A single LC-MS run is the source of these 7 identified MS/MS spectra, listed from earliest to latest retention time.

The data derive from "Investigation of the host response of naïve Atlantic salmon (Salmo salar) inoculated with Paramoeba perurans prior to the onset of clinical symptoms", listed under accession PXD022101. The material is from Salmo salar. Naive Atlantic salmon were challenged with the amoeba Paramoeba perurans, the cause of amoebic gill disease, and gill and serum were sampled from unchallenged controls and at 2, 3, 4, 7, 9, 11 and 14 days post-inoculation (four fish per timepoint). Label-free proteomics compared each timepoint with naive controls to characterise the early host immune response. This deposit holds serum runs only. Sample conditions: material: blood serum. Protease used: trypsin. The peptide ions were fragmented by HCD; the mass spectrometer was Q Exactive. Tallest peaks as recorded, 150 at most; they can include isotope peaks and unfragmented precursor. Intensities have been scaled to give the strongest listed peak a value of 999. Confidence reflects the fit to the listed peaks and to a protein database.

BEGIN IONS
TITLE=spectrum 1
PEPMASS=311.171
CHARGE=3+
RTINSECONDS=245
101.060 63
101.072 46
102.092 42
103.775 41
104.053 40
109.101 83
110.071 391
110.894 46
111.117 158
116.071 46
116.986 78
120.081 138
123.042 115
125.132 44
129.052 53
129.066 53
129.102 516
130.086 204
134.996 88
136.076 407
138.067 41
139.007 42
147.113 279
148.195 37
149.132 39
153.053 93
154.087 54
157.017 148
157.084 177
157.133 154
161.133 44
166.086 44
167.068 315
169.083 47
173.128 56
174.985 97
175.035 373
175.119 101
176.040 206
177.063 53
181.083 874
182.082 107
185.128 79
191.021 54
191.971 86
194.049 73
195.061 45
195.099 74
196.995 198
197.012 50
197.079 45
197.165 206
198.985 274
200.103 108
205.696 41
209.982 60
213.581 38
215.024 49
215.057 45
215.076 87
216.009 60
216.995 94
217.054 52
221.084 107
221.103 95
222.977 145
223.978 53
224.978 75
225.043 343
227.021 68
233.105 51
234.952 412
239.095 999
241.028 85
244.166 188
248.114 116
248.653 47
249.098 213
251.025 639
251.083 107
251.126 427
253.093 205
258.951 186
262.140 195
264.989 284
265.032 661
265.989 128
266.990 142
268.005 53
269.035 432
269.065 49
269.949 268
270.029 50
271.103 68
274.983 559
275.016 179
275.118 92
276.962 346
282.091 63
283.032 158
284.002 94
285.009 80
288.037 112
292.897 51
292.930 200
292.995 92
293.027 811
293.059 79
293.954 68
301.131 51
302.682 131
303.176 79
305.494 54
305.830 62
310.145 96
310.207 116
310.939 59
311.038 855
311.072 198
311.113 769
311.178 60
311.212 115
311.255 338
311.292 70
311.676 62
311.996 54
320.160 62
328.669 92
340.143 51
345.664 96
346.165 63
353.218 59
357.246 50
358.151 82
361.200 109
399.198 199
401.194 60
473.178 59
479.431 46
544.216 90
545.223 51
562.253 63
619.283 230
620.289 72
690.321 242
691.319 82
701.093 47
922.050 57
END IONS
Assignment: KIAGYHDK
Probability: 0.90
Monoisotopic mass: 930.4923 Da
Peak labels: [(147.113, "y1"), (262.140, "y2"), (399.198, "y3"), (200.103, "y3 2+"), (619.283, "y5"), (690.321, "y6"), (345.664, "y6 2+"), (129.102, "y1-H2O"), (130.086, "y1-NH3"), (353.218, "b4-NH3"), (305.494, "precursor-NH3 3+"), (110.071, "imm. H"), (136.076, "imm. Y"), (305.830, "precursor-NH3 3+ 13C"), (346.165, "y6 2+ 13C"), (620.289, "y5 13C"), (691.319, "y6 13C")]

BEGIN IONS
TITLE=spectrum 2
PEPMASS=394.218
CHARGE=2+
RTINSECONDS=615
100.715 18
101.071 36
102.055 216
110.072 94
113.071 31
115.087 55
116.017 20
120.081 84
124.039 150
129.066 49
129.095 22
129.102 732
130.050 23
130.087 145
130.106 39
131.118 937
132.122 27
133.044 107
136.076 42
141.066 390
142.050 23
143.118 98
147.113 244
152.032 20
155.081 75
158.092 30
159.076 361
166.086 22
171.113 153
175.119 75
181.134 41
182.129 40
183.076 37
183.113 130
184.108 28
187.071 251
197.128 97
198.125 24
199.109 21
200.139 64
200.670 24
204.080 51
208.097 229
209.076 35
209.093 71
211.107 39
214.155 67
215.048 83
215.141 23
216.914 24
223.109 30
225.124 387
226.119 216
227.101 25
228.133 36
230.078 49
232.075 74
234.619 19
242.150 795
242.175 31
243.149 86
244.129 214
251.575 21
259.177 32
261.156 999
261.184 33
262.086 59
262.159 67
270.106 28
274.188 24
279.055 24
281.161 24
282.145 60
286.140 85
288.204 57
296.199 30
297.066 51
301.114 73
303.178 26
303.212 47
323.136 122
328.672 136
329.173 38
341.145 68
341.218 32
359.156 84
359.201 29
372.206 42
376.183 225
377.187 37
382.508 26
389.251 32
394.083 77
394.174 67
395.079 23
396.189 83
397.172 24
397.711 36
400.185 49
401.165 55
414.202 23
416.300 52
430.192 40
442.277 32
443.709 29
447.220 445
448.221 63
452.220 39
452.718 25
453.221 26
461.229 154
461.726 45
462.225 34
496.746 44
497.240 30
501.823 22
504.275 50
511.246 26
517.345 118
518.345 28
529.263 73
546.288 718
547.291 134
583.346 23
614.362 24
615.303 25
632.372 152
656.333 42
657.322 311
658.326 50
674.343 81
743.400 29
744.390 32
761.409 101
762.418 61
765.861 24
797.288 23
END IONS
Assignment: LQVADNK
Probability: 0.99
Monoisotopic mass: 786.4236 Da
Peak labels: [(147.113, "y1"), (261.156, "y2"), (376.183, "y3"), (447.220, "y4"), (546.288, "y5"), (674.343, "y6"), (242.150, "b2"), (341.218, "b3"), (129.102, "y1-H2O"), (130.087, "y1-NH3"), (244.129, "y2-NH3"), (359.156, "y3-NH3"), (430.192, "y4-NH3"), (529.263, "y5-NH3"), (656.333, "y6-H2O"), (657.322, "y6-NH3"), (328.672, "y6-H2O 2+"), (225.124, "b2-NH3"), (214.155, "a2"), (286.140, "VAD internal"), (301.114, "ADN internal"), (400.185, "VADN internal"), (414.202, "QVAD internal"), (101.071, "imm. Q"), (130.106, "y1-H2O 13C"), (262.159, "y2 13C"), (329.173, "y6-H2O 2+ 13C"), (377.187, "y3 13C"), (448.221, "y4 13C"), (547.291, "y5 13C"), (658.326, "y6-NH3 13C")]

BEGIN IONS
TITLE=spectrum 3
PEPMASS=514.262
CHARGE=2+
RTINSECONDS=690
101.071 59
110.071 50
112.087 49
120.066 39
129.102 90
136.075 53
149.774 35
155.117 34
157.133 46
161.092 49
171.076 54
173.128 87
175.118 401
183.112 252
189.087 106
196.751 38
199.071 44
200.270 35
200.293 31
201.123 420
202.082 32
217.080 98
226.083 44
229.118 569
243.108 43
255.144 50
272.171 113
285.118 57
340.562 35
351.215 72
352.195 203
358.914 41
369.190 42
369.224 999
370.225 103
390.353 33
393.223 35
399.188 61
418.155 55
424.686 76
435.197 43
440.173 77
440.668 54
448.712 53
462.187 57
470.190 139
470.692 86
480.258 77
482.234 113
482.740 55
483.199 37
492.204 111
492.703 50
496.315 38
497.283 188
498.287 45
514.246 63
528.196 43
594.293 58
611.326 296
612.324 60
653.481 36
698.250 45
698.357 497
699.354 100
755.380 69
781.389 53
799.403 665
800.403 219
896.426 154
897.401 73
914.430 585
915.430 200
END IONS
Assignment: IDTSNQPPR
Probability: 0.99
Monoisotopic mass: 1026.5094 Da
Peak labels: [(175.118, "y1"), (272.171, "y2"), (369.224, "y3"), (497.283, "y4"), (611.326, "y5"), (698.357, "y6"), (799.403, "y7"), (914.430, "y8"), (229.118, "b2"), (255.144, "y2-NH3"), (351.215, "y3-H2O"), (352.195, "y3-NH3"), (480.258, "y4-NH3"), (594.293, "y5-NH3"), (781.389, "y7-H2O"), (896.426, "y8-H2O"), (897.401, "y8-NH3"), (448.712, "y8-H2O 2+"), (399.188, "b4-H2O"), (201.123, "a2"), (161.092, "TS-CO internal"), (171.076, "TS-H2O internal"), (189.087, "TS internal"), (199.071, "DT-H2O internal"), (202.082, "SN internal"), (217.080, "DT internal"), (243.108, "NQ internal"), (418.155, "DTSN internal"), (101.071, "imm. Q"), (112.087, "imm. R-NH3"), (370.225, "y3 13C"), (498.287, "y4 13C"), (612.324, "y5 13C"), (699.354, "y6 13C"), (800.403, "y7 13C"), (915.430, "y8 13C")]

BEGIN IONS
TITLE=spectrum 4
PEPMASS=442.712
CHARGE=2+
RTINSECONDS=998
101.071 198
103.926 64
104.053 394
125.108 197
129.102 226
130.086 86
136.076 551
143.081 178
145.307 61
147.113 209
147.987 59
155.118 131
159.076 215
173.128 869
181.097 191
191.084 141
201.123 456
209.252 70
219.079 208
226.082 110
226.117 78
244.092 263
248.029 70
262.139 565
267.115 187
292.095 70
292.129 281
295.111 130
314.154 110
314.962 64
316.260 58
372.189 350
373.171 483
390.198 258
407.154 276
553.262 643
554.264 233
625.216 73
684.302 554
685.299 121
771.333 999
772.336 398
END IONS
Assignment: LSMYQDK
Probability: 0.99
Monoisotopic mass: 883.4110 Da
Peak labels: [(147.113, "y1"), (262.139, "y2"), (390.198, "y3"), (553.262, "y4"), (684.302, "y5"), (771.333, "y6"), (201.123, "b2"), (129.102, "y1-H2O"), (130.086, "y1-NH3"), (372.189, "y3-H2O"), (373.171, "y3-NH3"), (314.154, "b3-H2O"), (173.128, "a2"), (191.084, "SM-CO internal"), (219.079, "SM internal"), (244.092, "QD internal"), (267.115, "MY-CO internal"), (292.129, "YQ internal"), (295.111, "MY internal"), (407.154, "YQD internal"), (101.071, "imm. Q"), (104.053, "imm. M"), (136.076, "imm. Y"), (554.264, "y4 13C"), (772.336, "y6 13C")]

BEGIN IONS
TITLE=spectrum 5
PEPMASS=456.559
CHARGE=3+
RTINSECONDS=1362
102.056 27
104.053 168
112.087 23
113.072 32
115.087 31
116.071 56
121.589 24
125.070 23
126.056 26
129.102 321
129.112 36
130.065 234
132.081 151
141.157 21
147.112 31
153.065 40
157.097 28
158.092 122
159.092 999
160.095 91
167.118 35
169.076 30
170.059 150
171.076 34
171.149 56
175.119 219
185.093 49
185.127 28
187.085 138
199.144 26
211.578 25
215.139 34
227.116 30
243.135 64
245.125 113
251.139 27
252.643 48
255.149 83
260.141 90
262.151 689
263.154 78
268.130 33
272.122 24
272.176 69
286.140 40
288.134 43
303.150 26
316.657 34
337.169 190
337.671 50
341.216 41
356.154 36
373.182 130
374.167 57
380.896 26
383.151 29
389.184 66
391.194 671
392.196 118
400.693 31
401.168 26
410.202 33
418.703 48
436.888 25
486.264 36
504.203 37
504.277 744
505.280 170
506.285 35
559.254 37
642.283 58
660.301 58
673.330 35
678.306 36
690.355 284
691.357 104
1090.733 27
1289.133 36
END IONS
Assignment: MKESTTWLESR
Probability: 0.98
Monoisotopic mass: 1366.6551 Da
Peak labels: [(175.119, "y1"), (262.151, "y2"), (391.194, "y3"), (504.277, "y4"), (252.643, "y4 2+"), (690.355, "y5"), (260.141, "b2"), (389.184, "b3"), (678.306, "b6"), (158.092, "y1-NH3"), (245.125, "y2-NH3"), (373.182, "y3-H2O"), (374.167, "y3-NH3"), (486.264, "y4-H2O"), (673.330, "y5-NH3"), (337.169, "y5-NH3 2+"), (559.254, "b5-H2O"), (660.301, "b6-H2O"), (215.139, "LE-CO internal"), (243.135, "LE internal"), (288.134, "TW internal"), (102.056, "imm. E"), (104.053, "imm. M"), (112.087, "imm. R-NH3"), (129.112, "imm. R"), (159.092, "imm. W"), (160.095, "imm. W 13C"), (263.154, "y2 13C"), (337.671, "y5-NH3 2+ 13C"), (392.196, "y3 13C"), (505.280, "y4 13C"), (506.285, "y4 13C2"), (691.357, "y5 13C")]

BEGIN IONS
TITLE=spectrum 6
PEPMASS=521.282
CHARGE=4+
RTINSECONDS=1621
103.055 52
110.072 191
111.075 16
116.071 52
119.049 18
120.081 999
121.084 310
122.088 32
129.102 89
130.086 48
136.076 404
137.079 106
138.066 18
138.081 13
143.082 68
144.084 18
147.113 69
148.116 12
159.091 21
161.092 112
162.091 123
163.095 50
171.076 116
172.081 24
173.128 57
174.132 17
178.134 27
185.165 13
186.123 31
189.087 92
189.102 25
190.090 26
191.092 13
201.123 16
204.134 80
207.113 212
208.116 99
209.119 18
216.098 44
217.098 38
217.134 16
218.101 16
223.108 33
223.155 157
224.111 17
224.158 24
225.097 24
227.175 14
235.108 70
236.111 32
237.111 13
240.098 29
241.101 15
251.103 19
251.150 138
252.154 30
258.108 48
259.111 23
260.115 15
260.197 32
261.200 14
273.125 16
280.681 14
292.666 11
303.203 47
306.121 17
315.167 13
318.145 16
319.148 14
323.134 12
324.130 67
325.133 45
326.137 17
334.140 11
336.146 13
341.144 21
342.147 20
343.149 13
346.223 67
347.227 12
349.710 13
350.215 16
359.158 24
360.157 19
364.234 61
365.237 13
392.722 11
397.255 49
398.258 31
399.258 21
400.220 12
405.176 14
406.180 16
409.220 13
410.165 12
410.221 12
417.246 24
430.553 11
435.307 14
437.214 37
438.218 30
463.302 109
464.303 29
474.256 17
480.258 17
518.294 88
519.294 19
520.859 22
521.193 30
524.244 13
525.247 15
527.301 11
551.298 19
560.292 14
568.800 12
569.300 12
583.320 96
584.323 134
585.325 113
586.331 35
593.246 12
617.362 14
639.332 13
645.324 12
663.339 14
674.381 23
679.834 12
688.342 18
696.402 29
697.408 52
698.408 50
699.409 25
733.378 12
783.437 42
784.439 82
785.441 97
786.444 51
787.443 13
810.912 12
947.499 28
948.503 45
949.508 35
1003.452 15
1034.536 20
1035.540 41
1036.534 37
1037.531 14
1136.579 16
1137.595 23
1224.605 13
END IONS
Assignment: HILVPFSHKGEYGVTNVGK
Probability: 0.99
Monoisotopic mass: 2081.1058 Da
Peak labels: [(147.113, "y1"), (204.134, "y2"), (303.203, "y3"), (417.246, "y4"), (518.294, "y5"), (617.362, "y6"), (674.381, "y7"), (251.150, "b2"), (364.234, "b3"), (463.302, "b4"), (280.681, "b5 2+"), (733.378, "b13 2+"), (129.102, "y1-H2O"), (130.086, "y1-NH3"), (186.123, "y2-H2O"), (400.220, "y4-NH3"), (679.834, "y13-NH3 2+"), (346.223, "b3-H2O"), (223.155, "a2"), (435.307, "a4"), (173.128, "VT-CO internal"), (201.123, "VT internal"), (207.113, "FS-CO internal"), (216.098, "TN internal"), (217.098, "FS-H2O internal"), (225.097, "SH internal"), (227.175, "IL internal"), (235.108, "FS internal"), (315.167, "KGE internal"), (110.072, "imm. H"), (120.081, "imm. F"), (136.076, "imm. Y"), (111.075, "imm. H 13C"), (137.079, "imm. Y 13C"), (138.081, "imm. Y 13C2"), (148.116, "y1 13C"), (174.132, "VT-CO internal 13C"), (224.158, "a2 13C"), (252.154, "b2 13C"), (347.227, "b3-H2O 13C"), (365.237, "b3 13C"), (464.303, "b4 13C"), (519.294, "y5 13C")]

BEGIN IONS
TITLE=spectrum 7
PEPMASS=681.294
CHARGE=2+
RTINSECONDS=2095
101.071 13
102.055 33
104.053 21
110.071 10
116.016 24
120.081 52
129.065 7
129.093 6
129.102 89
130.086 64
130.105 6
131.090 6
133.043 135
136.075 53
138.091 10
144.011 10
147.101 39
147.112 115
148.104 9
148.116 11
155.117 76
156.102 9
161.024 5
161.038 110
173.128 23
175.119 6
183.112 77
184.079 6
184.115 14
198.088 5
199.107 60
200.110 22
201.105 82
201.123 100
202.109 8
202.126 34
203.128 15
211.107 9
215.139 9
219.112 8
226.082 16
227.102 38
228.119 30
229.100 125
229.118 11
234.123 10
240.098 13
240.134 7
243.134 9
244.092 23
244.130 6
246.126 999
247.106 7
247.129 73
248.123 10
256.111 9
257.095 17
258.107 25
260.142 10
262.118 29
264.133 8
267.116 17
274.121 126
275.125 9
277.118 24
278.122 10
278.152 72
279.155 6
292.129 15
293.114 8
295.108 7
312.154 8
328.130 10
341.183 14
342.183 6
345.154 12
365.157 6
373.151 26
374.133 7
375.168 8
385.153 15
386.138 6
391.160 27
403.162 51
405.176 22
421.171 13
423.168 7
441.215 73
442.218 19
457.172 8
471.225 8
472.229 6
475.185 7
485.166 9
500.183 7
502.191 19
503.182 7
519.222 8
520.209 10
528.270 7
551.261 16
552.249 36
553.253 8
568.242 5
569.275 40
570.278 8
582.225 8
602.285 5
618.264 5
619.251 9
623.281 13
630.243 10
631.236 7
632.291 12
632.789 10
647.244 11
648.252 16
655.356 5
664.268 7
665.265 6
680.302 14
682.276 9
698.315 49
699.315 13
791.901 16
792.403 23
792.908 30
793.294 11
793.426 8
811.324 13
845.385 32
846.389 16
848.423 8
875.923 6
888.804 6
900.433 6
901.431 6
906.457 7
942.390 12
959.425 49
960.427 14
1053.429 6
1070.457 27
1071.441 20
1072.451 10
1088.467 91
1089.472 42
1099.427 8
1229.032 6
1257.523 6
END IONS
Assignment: C(cam)IENFEQYMK
Probability: 0.99
Monoisotopic mass: 1360.5792 Da
Peak labels: [(147.112, "y1"), (278.152, "y2"), (441.215, "y3"), (569.275, "y4"), (698.315, "y5"), (845.385, "y6"), (959.425, "y7"), (1088.467, "y8"), (274.121, "b2"), (403.162, "b3"), (664.268, "b5"), (129.102, "y1-H2O"), (130.086, "y1-NH3"), (260.142, "y2-H2O"), (551.261, "y4-H2O"), (552.249, "y4-NH3"), (942.390, "y7-NH3"), (1070.457, "y8-H2O"), (1071.441, "y8-NH3"), (256.111, "b2-H2O"), (385.153, "b3-H2O"), (500.183, "b4-NH3"), (647.244, "b5-NH3"), (133.043, "a1"), (246.126, "a2"), (375.168, "a3"), (215.139, "IE-CO internal"), (226.082, "EN-H2O internal"), (234.123, "NF-CO internal"), (240.098, "EQ-H2O internal"), (243.134, "IE internal"), (244.092, "EN internal"), (258.107, "EQ internal"), (262.118, "NF internal"), (264.133, "QY-CO internal"), (267.116, "YM-CO internal"), (277.118, "FE internal"), (292.129, "QY internal"), (295.108, "YM internal"), (373.151, "ENF-H2O internal"), (391.160, "ENF internal"), (405.176, "FEQ internal"), (421.171, "EQY internal"), (423.168, "QYM internal"), (519.222, "NFEQ internal"), (568.242, "FEQY internal"), (101.071, "imm. Q"), (102.055, "imm. E"), (104.053, "imm. M"), (120.081, "imm. F"), (136.075, "imm. Y"), (130.105, "y1-H2O 13C"), (131.090, "y1-NH3 13C"), (148.116, "y1 13C"), (247.129, "a2 13C"), (275.125, "b2 13C"), (278.122, "FE internal 13C"), (279.155, "y2 13C"), (442.218, "y3 13C"), (553.253, "y4-NH3 13C"), (570.278, "y4 13C"), (699.315, "y5 13C"), (846.389, "y6 13C"), (960.427, "y7 13C"), (1072.451, "y8-NH3 13C"), (1089.472, "y8 13C")]